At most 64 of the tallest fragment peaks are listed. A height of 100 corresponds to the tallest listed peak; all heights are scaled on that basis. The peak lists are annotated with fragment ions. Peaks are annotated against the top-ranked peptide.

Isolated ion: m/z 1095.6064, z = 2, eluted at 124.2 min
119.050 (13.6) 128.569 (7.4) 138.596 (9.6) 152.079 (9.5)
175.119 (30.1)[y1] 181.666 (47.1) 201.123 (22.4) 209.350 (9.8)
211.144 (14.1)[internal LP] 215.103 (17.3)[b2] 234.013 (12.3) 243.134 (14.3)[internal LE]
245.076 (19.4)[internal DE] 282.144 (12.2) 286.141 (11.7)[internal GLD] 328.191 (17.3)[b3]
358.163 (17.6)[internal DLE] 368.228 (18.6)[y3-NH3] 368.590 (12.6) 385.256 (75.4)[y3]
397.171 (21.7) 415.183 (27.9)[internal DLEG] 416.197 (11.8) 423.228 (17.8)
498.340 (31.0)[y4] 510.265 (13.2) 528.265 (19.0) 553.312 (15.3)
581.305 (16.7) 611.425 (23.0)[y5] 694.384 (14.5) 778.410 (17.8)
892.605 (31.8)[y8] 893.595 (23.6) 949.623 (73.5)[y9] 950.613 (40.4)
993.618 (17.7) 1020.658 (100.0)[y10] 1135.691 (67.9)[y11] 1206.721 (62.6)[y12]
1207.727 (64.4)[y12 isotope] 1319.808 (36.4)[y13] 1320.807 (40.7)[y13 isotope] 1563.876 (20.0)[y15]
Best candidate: VDLEGLDELADAGPALLLPLR
Match confidence: 0.99
Monoisotopic mass: 2189.1943 Da; Bonds covered: 13 of 20; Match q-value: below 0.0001; Species: Mycobacterium tuberculosis; Precursor neutral mass: 2189.198 Da; Stretches of unproven order: V1-D2, E4-L6, D7-E8, P14-L16, P19-L20

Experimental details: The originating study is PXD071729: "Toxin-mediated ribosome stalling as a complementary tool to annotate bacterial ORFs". The specimen is from Mycobacterium tuberculosis H37Rv. Protease for the digest: trypsin. Instrument for these spectra: Orbitrap Eclipse.